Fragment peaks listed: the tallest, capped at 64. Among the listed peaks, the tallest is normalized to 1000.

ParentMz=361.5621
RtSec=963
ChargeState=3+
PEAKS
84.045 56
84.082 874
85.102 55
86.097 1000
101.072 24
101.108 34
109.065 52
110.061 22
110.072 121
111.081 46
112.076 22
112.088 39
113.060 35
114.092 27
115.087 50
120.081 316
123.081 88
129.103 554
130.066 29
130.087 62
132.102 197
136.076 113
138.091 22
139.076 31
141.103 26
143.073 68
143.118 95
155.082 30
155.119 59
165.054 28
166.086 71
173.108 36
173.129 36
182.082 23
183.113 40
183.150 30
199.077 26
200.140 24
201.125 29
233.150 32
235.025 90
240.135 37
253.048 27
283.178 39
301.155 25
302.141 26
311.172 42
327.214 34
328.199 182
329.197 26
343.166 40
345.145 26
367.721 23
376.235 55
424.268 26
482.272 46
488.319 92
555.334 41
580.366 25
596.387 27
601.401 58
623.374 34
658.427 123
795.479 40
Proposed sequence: KAGAPGIRVTL
P(correct): 0.99
Elemental formula: C48H87N15O13; Monoisotopic mass: 1081.6608 Da; Error: +3.4 ppm; From protein: 50S ribosomal protein L30 (rpmD, A0A0K2GAL7); Taxon: Nitrospira moscoviensis; Observed mass: 1081.664 Da; Cleavage: one end was not made by the enzyme; Residues the ladder does not order: K1-A2, G3-A4
Peak identities: 132.102 y1; 233.150 y2; 488.319 y4; 601.401 y5; 658.427 y6; 200.140 b2; 328.199 b4; 482.272 b6; 376.235 b8++; 114.092 y1-H2O; 183.113 b2-NH3; 240.135 b3-NH3; 311.172 b4-NH3; 367.721 b8-NH3++; 101.108 a1; 327.214 int GIR; 424.268 int PGIR; 84.082 immonium K-NH3; 86.097 immonium L/I; 112.088 immonium R-NH3

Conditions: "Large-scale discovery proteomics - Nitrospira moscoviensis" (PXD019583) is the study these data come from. The sample was obtained from Nitrospira moscoviensis. The proteins had been digested by chymotrypsin. The experiment used Q Exactive as its mass spectrometer.